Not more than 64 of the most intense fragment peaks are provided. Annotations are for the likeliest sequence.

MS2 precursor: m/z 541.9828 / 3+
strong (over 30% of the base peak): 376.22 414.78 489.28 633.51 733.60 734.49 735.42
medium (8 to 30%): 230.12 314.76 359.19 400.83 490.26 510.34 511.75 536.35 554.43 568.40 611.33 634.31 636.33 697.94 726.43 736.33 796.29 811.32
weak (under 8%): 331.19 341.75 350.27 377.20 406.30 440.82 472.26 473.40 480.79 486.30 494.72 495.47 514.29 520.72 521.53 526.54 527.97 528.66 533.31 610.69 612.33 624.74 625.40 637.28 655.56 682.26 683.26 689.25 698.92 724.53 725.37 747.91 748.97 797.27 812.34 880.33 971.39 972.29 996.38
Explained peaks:
314.76  b3^2
331.19  a1
350.27  b4^2
359.19  b1
376.22  y1
377.20  y1 M+1
414.78  b5^2
489.28  y2
490.26  y2 M+1
494.72  b6^2
568.40  b7^2
611.33  b3-NH3
612.33  b3-NH3 M+1
633.51  y8^2
636.33  y3
637.28  y3 M+1
796.29  y4
797.27  y4 M+1
971.39  b6-NH3
972.29  b6-NH3 M+1
996.38  y6
Candidate peptides: {"[TMT6plex]-ELRAEC[Carbamidomethyl]FIK[TMT6plex]": "firm"}
Modified residues: a TMT 6/10/11-plex tag on the N-terminus, carbamidomethylation on C6 and a TMT 6/10/11-plex tag on K9
Monoisotopic mass: 1622.9220 Da
Bond coverage: 7 of 8
Protein: DnaJ homolog subfamily C member 3 (DNAJC3, Q13217)
Protein positions: 192-200
Observed mass: 1622.927 Da
Order not fixed by the main ion series: L2-R3

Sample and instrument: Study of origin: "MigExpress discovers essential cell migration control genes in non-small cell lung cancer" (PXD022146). The sample is from Homo sapiens. Urea lysis, in-solution tryptic digestion, SepPAK cleanup, TMT10plex labelling, trimodal mixed-mode fractionation into 32 fractions; DDA multi-notch MS3 on Orbitrap Fusion Lumos, 1 h gradient per fraction. Conditions of this sample: material: cultured cells (cell lysate); medium: RPMI with 10% FBS. Protein digestion was performed with trypsin. Spectra were recorded on Orbitrap Fusion Lumos using CID fragmentation. Expect fragment mass errors of up to 0.5 m/z.